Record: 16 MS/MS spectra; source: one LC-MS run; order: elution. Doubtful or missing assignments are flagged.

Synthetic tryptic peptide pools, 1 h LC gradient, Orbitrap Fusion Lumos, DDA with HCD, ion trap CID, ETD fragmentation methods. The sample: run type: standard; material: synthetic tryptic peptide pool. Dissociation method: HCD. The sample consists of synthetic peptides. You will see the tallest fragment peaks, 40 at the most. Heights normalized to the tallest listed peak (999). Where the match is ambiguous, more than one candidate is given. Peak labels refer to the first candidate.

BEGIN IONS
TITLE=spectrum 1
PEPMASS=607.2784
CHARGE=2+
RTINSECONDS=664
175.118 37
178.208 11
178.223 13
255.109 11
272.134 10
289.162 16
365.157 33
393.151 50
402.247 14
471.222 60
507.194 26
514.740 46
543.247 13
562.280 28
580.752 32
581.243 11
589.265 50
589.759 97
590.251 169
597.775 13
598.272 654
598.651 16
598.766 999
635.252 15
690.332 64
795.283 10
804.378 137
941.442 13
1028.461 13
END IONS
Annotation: 175.118 y1 | 289.162 y2 | 402.247 y3 | 562.280 y4 | 690.332 y5 | 804.378 y6 | 941.442 y7 | 471.222 y7^2 | 1028.461 y8 | 514.740 y8^2 | 543.247 y9^2 | 272.134 y2-NH3 | 255.109 b3-H2O | 393.151 b4-NH3 | 507.194 b5-NH3 | 635.252 b6-NH3 | 795.283 b7-NH3 | 598.272 prec-H2O^2 | 598.766 prec-NH3^2
Peptide call: QGSHNQC[+57.0215]LNR
Conf.: 99%
Other contenders: none in contention

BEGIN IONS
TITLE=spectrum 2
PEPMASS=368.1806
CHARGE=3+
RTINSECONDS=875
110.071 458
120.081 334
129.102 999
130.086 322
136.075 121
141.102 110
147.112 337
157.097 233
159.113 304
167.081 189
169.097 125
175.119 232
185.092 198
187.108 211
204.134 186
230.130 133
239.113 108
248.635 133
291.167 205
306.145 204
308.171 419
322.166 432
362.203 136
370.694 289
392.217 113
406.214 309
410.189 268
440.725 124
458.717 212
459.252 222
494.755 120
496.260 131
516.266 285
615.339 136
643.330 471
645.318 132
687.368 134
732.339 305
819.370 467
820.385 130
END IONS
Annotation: 175.119 y1 | 459.252 y3 | 230.130 y3^2 | 516.266 y4 | 645.318 y5 | 732.339 y6 | 819.370 y7 | 410.189 y7^2 | 458.717 y8^2 | 306.145 y8^3 | 187.108 b2 | 169.097 b2-H2O | 159.113 a2 | 110.071 Imm-H | 120.081 Imm-F | 820.385 y7 13C
Peptide call: VSPSSEGHFR
Conf.: 99%
Other contenders: none in contention

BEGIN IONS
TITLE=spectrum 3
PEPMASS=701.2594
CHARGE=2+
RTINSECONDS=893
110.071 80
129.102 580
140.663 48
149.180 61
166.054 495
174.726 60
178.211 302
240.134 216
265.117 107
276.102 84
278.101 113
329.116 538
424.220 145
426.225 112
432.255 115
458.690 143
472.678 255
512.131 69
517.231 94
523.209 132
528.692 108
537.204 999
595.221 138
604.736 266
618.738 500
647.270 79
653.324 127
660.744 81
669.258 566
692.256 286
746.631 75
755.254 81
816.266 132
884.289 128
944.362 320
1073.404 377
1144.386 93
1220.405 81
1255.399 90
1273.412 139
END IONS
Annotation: 166.054 y1 | 329.116 y2 | 595.221 y4 | 755.254 y5 | 884.289 y6 | 1144.386 y8 | 1273.412 y9 | 647.270 b5 | 944.362 b7 | 472.678 b7^2 | 1073.404 b8 | 537.204 b8^2 | 618.738 b9^2 | 265.117 y2-CH4SO | 1255.399 y9-H2O | 240.134 b2-H2O | 528.692 b8-NH3^2 | 669.258 prec-CH4SO^2 | 692.256 prec-H2O^2 | 110.071 Imm-H
Peptide call: KEEMEC[+57.0215]HEYM[+15.9949]
Conf.: 99%
Other contenders: none in contention

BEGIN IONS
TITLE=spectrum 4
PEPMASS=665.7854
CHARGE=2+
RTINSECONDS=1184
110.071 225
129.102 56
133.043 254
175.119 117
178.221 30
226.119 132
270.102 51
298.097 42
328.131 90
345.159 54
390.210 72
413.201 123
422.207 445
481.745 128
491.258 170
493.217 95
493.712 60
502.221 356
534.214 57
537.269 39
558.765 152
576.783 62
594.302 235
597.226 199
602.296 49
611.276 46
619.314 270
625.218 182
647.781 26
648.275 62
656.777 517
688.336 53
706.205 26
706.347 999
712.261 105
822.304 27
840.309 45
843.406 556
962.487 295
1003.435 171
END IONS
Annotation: 175.119 y1 | 390.210 y3 | 491.258 y4 | 619.314 y5 | 706.347 y6 | 843.406 y7 | 422.207 y7^2 | 1003.435 y8 | 502.221 y8^2 | 558.765 y9^2 | 328.131 b3 | 625.218 b5 | 712.261 b6 | 840.309 b7 | 602.296 y5-NH3 | 688.336 y6-H2O | 345.159 y6-NH3^2 | 413.201 y7-H2O^2 | 493.217 y8-H2O^2 | 493.712 y8-NH3^2 | 822.304 b7-H2O | 597.226 a5 | 656.777 prec-H2O^2 | 270.102 internal C[+57.0215]H-CO | 298.097 internal C[+57.0215]H | 110.071 Imm-H | 133.043 Imm-C(cam)
Peptide call: C[+39.9949]ALC[+57.0215]HSQTNTR
Conf.: 75%
Other contenders: none of these (confidence 25%)

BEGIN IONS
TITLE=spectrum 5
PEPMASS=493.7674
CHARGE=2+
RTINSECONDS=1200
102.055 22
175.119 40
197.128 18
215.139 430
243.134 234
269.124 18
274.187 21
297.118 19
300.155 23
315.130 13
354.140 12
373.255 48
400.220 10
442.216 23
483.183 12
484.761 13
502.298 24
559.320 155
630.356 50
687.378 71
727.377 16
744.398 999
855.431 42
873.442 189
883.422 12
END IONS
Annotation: 175.119 y1 | 274.187 y2 | 373.255 y3 | 502.298 y4 | 559.320 y5 | 630.356 y6 | 687.378 y7 | 744.398 y8 | 873.442 y9 | 243.134 b2 | 300.155 b3 | 727.377 y8-NH3 | 855.431 y9-H2O | 215.139 a2 | 484.761 prec-H2O^2 | 315.130 internal EGGA | 102.055 Imm-E
Peptide call: LEGGAGEVVR
Conf.: 99%
Other contenders: none in contention

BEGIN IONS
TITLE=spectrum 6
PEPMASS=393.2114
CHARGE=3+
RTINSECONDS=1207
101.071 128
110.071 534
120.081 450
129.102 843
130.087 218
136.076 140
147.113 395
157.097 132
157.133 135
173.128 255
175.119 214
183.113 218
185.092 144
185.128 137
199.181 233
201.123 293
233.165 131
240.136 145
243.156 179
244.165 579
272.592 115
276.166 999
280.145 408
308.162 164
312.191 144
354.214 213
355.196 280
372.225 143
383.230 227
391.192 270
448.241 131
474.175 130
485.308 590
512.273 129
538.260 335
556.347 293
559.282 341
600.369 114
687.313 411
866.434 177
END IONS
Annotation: 175.119 y1 | 383.230 y3 | 183.113 b3^2 | 866.434 b8 | 448.241 b4-H2O | 110.071 Imm-H
Peptide call: AHRTTEVAHR
Conf.: 70%
Other contenders: none of these (confidence 30%)

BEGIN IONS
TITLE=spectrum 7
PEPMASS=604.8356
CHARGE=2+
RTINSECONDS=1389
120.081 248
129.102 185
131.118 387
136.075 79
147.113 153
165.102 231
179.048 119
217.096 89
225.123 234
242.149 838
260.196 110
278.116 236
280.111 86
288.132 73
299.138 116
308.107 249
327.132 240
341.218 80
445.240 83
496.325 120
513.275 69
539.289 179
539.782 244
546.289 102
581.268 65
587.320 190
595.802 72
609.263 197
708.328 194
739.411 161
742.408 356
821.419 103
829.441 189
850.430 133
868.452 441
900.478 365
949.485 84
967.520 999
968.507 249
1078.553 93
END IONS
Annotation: 147.113 y1 | 260.196 y2 | 496.325 y4 | 739.411 y6 | 868.452 y7 | 967.520 y8 | 242.149 b2 | 341.218 b3 | 129.102 y1-H2O | 1078.553 y9-NH3 | 539.289 y9-H2O^2 | 539.782 y9-NH3^2 | 225.123 b2-NH3
Peptide call: LQVENEHVLK
Conf.: 99%
Other contenders: none in contention

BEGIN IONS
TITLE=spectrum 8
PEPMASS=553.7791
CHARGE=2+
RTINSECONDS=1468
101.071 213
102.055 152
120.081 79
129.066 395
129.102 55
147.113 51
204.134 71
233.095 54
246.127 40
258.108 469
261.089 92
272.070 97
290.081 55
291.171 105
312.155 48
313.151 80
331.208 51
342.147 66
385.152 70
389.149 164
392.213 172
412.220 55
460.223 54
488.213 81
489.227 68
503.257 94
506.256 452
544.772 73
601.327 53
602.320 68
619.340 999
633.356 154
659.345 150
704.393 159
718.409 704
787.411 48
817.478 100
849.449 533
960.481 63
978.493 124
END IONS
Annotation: 147.113 y1 | 204.134 y2 | 392.213 y4 | 506.256 y5 | 619.340 y6 | 718.409 y7 | 849.449 y8 | 978.493 y9 | 129.066 b2 | 258.108 b3 | 389.149 b4 | 488.213 b5 | 129.102 y1-H2O | 489.227 y5-NH3 | 601.327 y6-H2O | 602.320 y6-NH3 | 101.071 a2 | 460.223 a5 | 544.772 prec-H2O^2 | 233.095 internal EM-CO | 261.089 internal EM | 102.055 Imm-E
Peptide call: GAEMVINTSGK
Conf.: 99%
Other contenders: none in contention

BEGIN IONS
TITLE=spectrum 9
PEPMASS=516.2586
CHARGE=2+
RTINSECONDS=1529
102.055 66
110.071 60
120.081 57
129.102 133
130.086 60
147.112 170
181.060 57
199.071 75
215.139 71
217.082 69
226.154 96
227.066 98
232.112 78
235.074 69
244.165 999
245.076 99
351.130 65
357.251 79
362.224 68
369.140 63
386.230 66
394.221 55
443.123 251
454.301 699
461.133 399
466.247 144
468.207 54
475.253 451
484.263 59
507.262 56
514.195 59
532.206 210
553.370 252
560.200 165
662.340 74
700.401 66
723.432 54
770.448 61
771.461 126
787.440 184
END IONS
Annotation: 147.112 y1 | 244.165 y2 | 357.251 y3 | 454.301 y4 | 553.370 y5 | 700.401 y6 | 787.440 y7 | 394.221 y7^2 | 245.076 b2 | 129.102 y1-H2O | 130.086 y1-NH3 | 226.154 y2-H2O | 723.432 y7-CH4SO | 362.224 y7-CH4SO^2 | 227.066 b2-H2O | 461.133 b4-H2O | 560.200 b5-H2O | 102.055 a1 | 217.082 a2 | 484.263 prec-CH4SO^2 | 235.074 internal SM[+15.9949]
Peptide call: EDSM[+15.9949]VPLPK
Conf.: 99%
Other contenders: none in contention

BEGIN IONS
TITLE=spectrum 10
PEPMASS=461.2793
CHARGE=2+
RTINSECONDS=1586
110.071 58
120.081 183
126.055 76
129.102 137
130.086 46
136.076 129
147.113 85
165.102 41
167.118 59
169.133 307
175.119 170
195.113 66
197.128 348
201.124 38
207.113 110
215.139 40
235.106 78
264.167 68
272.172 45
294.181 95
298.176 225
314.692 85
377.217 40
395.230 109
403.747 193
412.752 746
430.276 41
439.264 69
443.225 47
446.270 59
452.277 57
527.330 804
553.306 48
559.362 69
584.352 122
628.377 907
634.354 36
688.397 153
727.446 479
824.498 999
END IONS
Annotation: 175.119 y1 | 430.276 y4 | 527.330 y5 | 264.167 y5^2 | 628.377 y6 | 314.692 y6^2 | 727.446 y7 | 824.498 y8 | 412.752 y8^2 | 195.113 b2 | 294.181 b3 | 395.230 b4 | 634.354 b7 | 403.747 y8-H2O^2 | 377.217 b4-H2O | 167.118 a2 | 452.277 prec-H2O^2 | 169.133 internal PV-CO | 197.128 internal PV | 201.124 internal VT | 298.176 internal PVT
Peptide call: PPVTPAALR
Conf.: 99%
Other contenders: none in contention

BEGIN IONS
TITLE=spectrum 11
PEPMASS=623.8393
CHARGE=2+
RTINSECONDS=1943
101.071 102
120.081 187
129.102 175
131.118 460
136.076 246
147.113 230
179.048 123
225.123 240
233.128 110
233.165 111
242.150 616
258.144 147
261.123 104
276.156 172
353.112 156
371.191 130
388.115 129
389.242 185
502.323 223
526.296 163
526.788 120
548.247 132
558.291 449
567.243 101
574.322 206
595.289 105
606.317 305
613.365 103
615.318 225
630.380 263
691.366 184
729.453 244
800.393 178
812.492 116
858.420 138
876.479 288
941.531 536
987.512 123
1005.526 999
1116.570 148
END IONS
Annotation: 147.113 y1 | 276.156 y2 | 389.242 y3 | 502.323 y4 | 630.380 y5 | 729.453 y6 | 876.479 y7 | 1005.526 y8 | 242.150 b2 | 371.191 b3 | 129.102 y1-H2O | 258.144 y2-H2O | 613.365 y5-NH3 | 812.492 y7-CH4SO | 941.531 y8-CH4SO | 987.512 y8-H2O | 1116.570 y9-NH3 | 558.291 y9-H2O^2 | 225.123 b2-NH3 | 615.318 prec-NH3^2 | 101.071 Imm-Q
Peptide call: LQEM[+15.9949]VQLLEK
Conf.: 99%
Other contenders: none in contention

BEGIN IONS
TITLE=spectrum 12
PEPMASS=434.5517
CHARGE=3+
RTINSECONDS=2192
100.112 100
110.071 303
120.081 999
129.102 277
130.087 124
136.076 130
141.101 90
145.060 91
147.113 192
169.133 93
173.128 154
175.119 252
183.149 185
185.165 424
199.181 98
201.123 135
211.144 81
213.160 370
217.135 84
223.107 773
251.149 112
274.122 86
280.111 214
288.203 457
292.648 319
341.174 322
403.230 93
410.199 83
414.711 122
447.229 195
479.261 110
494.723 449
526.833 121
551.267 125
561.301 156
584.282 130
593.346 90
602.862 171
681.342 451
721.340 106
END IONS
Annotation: 147.113 y1 | 129.102 y1-H2O | 130.087 y1-NH3 | 201.123 y2-NH3 | 410.199 b4-NH3 | 110.071 Imm-H
Peptide call: TN[+0.9840]PIGMKGHM[+15.9949]AK
Conf.: 50%
Other contenders: TNPIGM[+15.9949]KGHMAK selected as M+1 (confidence 5%); none of these (confidence 45%)

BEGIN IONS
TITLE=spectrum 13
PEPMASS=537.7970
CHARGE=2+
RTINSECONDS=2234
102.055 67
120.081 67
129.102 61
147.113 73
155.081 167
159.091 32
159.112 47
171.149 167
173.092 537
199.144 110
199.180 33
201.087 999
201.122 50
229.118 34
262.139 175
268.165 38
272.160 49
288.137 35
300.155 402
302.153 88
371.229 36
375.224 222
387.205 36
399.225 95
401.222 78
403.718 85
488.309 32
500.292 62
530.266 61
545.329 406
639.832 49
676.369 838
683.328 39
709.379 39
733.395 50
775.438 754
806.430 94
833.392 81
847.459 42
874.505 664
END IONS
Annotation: 147.113 y1 | 262.139 y2 | 375.224 y3 | 488.309 y4 | 545.329 y5 | 676.369 y6 | 775.438 y7 | 874.505 y8 | 201.087 b2 | 300.155 b3 | 399.225 b4 | 530.266 b5 | 129.102 y1-H2O | 173.092 a2 | 272.160 a3 | 371.229 a4 | 171.149 internal VV-CO | 199.144 internal VV | 201.122 internal EV-CO | 229.118 internal EV | 288.137 internal VMG | 302.153 internal MGI | 387.205 internal VVMG | 401.222 internal VMGI | 102.055 Imm-E
Peptide call: AEVVMGIIDK
Conf.: 99%
Other contenders: none in contention

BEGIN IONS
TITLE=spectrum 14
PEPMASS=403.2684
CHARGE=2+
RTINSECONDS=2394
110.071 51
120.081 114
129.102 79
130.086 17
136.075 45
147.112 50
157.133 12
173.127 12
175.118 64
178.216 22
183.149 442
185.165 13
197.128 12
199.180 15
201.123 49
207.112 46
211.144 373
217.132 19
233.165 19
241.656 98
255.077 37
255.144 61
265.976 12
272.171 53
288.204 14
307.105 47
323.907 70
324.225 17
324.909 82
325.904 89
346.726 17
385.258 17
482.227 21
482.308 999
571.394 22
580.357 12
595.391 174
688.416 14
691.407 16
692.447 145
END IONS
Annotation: 288.204 y2 | 385.258 y3 | 482.308 y4 | 241.656 y4^2 | 595.391 y5 | 692.447 y6 | 346.726 y6^2 | 211.144 b2 | 324.225 b3 | 183.149 a2
Peptide call: LPLPPRL
Conf.: 90%
Other contenders: LLPPPLR (confidence 5%)
The fragments do not clearly separate these candidates.

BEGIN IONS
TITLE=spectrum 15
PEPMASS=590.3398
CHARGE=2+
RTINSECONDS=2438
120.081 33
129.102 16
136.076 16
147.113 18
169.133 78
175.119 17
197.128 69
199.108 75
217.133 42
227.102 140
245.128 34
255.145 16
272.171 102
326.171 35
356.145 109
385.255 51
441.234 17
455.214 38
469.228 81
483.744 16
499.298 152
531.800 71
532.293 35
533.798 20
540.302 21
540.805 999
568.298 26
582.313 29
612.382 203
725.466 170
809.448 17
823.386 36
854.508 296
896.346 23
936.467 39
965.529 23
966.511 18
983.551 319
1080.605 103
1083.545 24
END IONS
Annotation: 175.119 y1 | 272.171 y2 | 385.255 y3 | 499.298 y4 | 612.382 y5 | 725.466 y6 | 854.508 y7 | 983.551 y8 | 1080.605 y9 | 540.805 y9^2 | 197.128 b2 | 326.171 b3 | 455.214 b4 | 568.298 b5 | 255.145 y2-NH3 | 531.800 y9-H2O^2 | 532.293 y9-NH3^2 | 169.133 a2 | 540.302 a5 | 199.108 internal PE-CO | 227.102 internal PE | 356.145 internal PEE | 469.228 internal PEEL | 582.313 internal PEELL
Peptide call: VPEELLNLPR
Conf.: 99%
Other contenders: none in contention

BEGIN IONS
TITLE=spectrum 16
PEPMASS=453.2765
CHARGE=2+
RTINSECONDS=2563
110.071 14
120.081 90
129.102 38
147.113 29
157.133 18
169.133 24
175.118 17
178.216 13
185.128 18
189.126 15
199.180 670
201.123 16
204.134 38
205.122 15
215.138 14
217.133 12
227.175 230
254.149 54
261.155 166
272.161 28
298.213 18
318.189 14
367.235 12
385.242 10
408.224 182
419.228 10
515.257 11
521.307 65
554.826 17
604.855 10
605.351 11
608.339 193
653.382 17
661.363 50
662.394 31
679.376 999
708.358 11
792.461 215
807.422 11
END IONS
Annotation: 147.113 y1 | 204.134 y2 | 261.155 y3 | 408.224 y4 | 521.307 y5 | 608.339 y6 | 679.376 y7 | 792.461 y8 | 227.175 b2 | 298.213 b3 | 385.242 b4 | 129.102 y1-H2O | 661.363 y7-H2O | 367.235 b4-H2O | 199.180 a2 | 157.133 internal LA-CO | 185.128 internal LA | 201.123 internal SL | 254.149 internal LAS-H2O | 272.161 internal LAS | 419.228 internal ASLF | 120.081 Imm-F
Peptide call: LLASLFGGK
Conf.: 99%
Other contenders: none in contention